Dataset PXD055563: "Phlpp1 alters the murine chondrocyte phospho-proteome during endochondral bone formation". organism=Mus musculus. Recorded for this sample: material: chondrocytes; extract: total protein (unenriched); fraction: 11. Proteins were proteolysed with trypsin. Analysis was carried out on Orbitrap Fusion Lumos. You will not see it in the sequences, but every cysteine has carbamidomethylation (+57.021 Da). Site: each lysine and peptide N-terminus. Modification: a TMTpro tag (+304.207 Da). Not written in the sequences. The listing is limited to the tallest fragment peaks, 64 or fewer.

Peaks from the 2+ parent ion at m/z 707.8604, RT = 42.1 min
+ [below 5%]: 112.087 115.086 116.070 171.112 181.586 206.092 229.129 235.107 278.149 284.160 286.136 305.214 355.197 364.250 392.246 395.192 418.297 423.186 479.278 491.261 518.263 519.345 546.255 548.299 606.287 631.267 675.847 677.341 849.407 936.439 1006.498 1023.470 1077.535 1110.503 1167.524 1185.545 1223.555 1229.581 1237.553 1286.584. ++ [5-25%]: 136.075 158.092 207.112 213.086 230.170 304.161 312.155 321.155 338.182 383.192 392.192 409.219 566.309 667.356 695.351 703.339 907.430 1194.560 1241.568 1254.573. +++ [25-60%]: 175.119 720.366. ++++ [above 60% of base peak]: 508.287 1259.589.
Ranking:
#1 SSSEPDVAYR | firm, 99%
PTMs: only the fixed ones
Matched intensity: 61%
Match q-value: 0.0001
Protein: Collagen alpha-1(V) chain (Col5a1, O88207)
Residues: 67-76
Protein's organism: Mus musculus
Order not shown by the fragments: P5-D6
Annotated peaks: 112.087 Imm-R-NH3, 136.075 Imm-Y, 158.092 y1-NH3, 171.112 int(VA), 175.119 y1, 207.112 int(AY-CO), 213.086 int(PD), 235.107 int(AY), 305.214 whole tag, 312.155 int(PDV), 321.155 y2-NH3, 338.182 y2, 364.250 a1, 383.192 int(PDVA), 392.192 y3-NH3, 392.246 b1, 409.219 y3, 479.278 b2, 491.261 y4-NH3, 508.287 y4, 546.255 int(PDVAY), 548.299 b3-H2O, 566.309 b3, 606.287 y5-NH3, 667.356 a4, 677.341 b4-H2O, 695.351 b4, 703.339 y6-NH3, 720.366 y6, 849.407 y7, 907.430 b6, 936.439 y8, 1006.498 b7, 1023.470 y9, 1077.535 b8